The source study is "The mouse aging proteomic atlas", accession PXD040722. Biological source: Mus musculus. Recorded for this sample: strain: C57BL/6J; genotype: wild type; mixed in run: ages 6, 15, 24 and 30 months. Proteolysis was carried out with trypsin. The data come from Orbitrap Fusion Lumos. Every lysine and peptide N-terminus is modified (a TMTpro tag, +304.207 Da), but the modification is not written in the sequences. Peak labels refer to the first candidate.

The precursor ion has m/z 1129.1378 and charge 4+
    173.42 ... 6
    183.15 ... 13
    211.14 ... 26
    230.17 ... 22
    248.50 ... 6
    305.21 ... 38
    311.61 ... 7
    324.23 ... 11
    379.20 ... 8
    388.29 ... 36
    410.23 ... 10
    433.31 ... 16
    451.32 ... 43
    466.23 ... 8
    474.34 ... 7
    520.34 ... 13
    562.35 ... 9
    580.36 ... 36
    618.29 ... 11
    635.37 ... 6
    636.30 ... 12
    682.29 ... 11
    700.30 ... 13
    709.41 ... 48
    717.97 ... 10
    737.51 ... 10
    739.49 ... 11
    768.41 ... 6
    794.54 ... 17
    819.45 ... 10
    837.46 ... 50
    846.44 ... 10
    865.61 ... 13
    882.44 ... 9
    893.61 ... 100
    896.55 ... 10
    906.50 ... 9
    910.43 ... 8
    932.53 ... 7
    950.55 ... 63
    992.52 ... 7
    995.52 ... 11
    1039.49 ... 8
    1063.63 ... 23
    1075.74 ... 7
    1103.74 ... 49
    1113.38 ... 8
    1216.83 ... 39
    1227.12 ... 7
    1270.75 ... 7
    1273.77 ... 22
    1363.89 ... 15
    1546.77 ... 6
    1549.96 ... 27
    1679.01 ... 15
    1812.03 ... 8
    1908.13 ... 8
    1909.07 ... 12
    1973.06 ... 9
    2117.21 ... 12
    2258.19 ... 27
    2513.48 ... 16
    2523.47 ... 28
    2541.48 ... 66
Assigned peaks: 451.32 (y1+ +K) | 580.36 (y2+ +E) | 709.41 (y3+ +E) | 837.46 (y4+ +Q) | 950.55 (y5+ +L) | 1063.63 (y6+ +I) | 1273.77 (y8+ +PL) | 1973.06 (y15+) | 737.51 (b1+ +K) | 794.54 (b2+ +G) | 893.61 (b3+ +V) | 1103.74 (b5+ +PI) | 1216.83 (b6+ +I) | 1363.89 (b7+ +F) | 717.97 (b8++ +A) | 1549.96 (b9+ +D) | 1679.01 (b10+ +E) | 896.55 (b11++ +L) | 2541.48 (b15+) | 433.31 (y1-H2O+) | 562.35 (y2-H2O+) | 819.45 (y4-H2O+) | 410.23 (y4-H2O++) | 932.53 (y5-H2O+) | 2523.47 (b15-H2O+) | 865.61 (a3+) | 1075.74 (a5+) | 2513.48 (a15+) | 183.15 (internal PI-CO) | 211.14 (internal PI) | 324.23 (internal PII) | 379.20 (internal PPPS) | 466.23 (internal PPPSS) | 520.34 (internal SK) | 635.37 (internal DSK) | 305.21 (cleaved tag)
Top hit: KGVPIIFADELDDSKPPPSSSM(+15.99)PLILQEEK (confidence 99%)
Elemental formula: C179[13C]28H338N38[15N]8O61S
Precursor error: +0.8 ppm
Intensity explained: 74%
Cleavages seen: 18 of 29
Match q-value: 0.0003
Source protein: Dystroglycan 1 (Dag1, Q62165)
Residues: 792-821
Neutral mass: 4512.522 Da
Order taken from the database: P4-I5, D12-K15, P16-M22, P23-L24